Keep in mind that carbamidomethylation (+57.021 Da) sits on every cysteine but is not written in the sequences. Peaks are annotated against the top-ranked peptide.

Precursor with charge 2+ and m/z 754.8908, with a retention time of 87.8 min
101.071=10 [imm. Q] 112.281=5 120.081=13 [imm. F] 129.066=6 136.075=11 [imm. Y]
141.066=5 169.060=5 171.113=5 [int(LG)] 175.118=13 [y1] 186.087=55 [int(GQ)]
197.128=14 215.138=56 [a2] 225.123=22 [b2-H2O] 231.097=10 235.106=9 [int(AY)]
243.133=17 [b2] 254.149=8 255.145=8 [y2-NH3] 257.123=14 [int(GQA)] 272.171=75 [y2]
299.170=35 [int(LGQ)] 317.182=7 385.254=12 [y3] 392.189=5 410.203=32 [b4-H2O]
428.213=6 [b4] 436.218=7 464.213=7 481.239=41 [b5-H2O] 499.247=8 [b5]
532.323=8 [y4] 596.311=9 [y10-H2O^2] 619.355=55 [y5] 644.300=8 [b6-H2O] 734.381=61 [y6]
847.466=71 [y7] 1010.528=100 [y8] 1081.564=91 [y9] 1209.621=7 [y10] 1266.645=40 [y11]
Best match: ELGQAYLDSFIPR (very strong, 99%)
Matched intensity: 92% | Bonds covered: 11 of 12 | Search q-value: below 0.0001 | From protein: Delta(24)-sterol reductase (AXG93_3544s1030, A0A176VRE0) | Protein positions: 248-260 | Taxon: Marchantia polymorpha | Neutral mass: 1507.767 Da

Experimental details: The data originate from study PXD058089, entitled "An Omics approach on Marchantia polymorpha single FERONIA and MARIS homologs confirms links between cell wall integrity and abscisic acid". In terms of species, the sample is from Marchantia polymorpha. Experimental condition: run type: fraction series; material: thallus with rhizoids; pooled conditions: Tak-1, Tak-2, Mpfer-1, Mpmri-1; extract: strong cation exchange fractionation; fraction: SCX fraction 8. The digesting enzyme was trypsin. Mass spectrometer Q Exactive Plus, fragmentation HCD.